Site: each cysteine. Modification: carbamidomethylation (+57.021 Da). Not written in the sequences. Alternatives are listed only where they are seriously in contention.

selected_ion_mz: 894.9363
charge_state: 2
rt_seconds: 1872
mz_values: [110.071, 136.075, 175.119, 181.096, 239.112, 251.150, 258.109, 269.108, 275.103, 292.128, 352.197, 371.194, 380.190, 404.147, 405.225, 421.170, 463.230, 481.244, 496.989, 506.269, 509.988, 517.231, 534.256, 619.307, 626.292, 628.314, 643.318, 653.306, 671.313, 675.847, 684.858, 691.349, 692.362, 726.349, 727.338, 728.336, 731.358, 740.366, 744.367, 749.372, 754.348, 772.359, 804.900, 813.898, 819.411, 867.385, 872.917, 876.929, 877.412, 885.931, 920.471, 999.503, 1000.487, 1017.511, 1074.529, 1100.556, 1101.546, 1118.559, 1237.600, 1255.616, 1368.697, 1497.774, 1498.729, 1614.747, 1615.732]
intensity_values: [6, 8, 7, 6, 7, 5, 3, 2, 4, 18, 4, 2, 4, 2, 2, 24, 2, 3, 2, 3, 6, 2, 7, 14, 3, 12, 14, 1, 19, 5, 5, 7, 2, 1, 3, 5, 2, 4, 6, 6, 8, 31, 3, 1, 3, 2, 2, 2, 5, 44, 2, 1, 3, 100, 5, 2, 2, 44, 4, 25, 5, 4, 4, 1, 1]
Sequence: YQELHTPTQGQTMVR
Probability correct: 99%
Alternatives: none
PTMs: none; Elemental formula: C76H121N23O25S; Theoretical neutral mass: 1787.8625 Da; Bond coverage: 11 of 14; Taxon: Homo sapiens; Order taken from the database: Y1-Q2, G10-Q11, M13-V14
Peak assignments: 1017.51 = y9, 885.93 = precursor-18^2+, 1118.56 = y10, 772.36 = b6, 1255.62 = y11, 421.17 = b3, 671.31 = b5, 292.13 = b2, 643.32 = a5, 619.31 = y11-18^2+, 628.31 = y11^2+, 754.35 = b6-18, 136.08 = imm(Y), 239.11 = internal HT, 534.26 = b4, 691.35 = y6, 175.12 = y1, 744.37 = a6, 110.07 = imm(H), 749.37 = y13^2+, 684.86 = y12^2+, 675.85 = y12-18^2+, 1368.70 = y12, 251.15 = internal LH, 380.19 = internal ELH, 740.37 = y13-18^2+, 352.20 = internal LHT, 1237.60 = y11-18, 275.10 = b2-17, 819.41 = y7, 506.27 = y4, 258.11 = internal QE, 1000.49 = y9-17, 804.90 = y14-17^2+, 371.19 = internal QEL, 1101.55 = y10-17, 405.23 = y3, 1100.56 = y10-18, 517.23 = b4-17, 920.47 = y8, 404.15 = b3-17, 1614.75 = b14, 653.31 = b5-18, 999.50 = y9-18

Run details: organism=Homo sapiens. Fragmentation technique: HCD.